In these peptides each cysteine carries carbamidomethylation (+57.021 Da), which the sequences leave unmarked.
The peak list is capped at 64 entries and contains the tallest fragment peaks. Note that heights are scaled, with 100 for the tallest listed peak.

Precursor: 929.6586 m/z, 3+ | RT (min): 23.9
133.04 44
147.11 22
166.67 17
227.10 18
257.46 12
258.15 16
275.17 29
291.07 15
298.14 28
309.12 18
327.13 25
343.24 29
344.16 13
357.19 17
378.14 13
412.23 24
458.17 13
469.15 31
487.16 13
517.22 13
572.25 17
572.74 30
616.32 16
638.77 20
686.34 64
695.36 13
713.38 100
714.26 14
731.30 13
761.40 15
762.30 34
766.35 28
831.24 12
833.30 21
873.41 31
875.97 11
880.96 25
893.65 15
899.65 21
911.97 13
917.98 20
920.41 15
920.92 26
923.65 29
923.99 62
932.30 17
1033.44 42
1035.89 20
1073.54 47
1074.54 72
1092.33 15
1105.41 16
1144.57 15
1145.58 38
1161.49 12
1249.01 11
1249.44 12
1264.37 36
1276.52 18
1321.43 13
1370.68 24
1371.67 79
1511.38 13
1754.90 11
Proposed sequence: CECEHN(deam)TCGDSCDQCCPGFHQK
ID confidence: confident
Other possibilities: none close
Chemical formula: C105H155N35O43S6
Monoisotopic mass: 2785.9342 Da
Precursor mass error: +7.1 ppm
Share of listed intensity explained: 42%
Cleavages seen: 14 of 21
Source protein: Laminin subunit alpha-2 (LAMA2, P24043)
Residues: 307-328
Neutral mass: 2785.954 Da
Residues the ladder does not order: C1-E2, C3-N6, G9-D10, S11-C12, G18-F19
Assignments:
  713.38 y6
  923.99 p-NH3+++
  133.04 a1
  1033.44 y8
  1264.37 b10
  762.30 y12++
  873.41 y7
  572.74 y9-NH3++
  275.17 y2
  923.65 p-H2O+++
  412.23 y3
  147.11 y1
  833.30 y20+++
  638.77 y10++
  1276.52 y10
  932.30 b7
  357.19 y6++
  258.15 y2-NH3
  616.32 y5
  1092.33 b8
  517.22 y8++
  1161.49 y9
  831.24 b6
  1249.44 y20++

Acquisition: Organism of origin: Homo sapiens. Sample conditions: clinical group: histologically normal; time: adult; material: heart; extract: basic reversed-phase peptide fractionation; method: basic reversed-phase fractionation, LTQ Orbitrap Velos; fraction: 18. The peptides come from proteins digested with trypsin. Peptides were fragmented with HCD.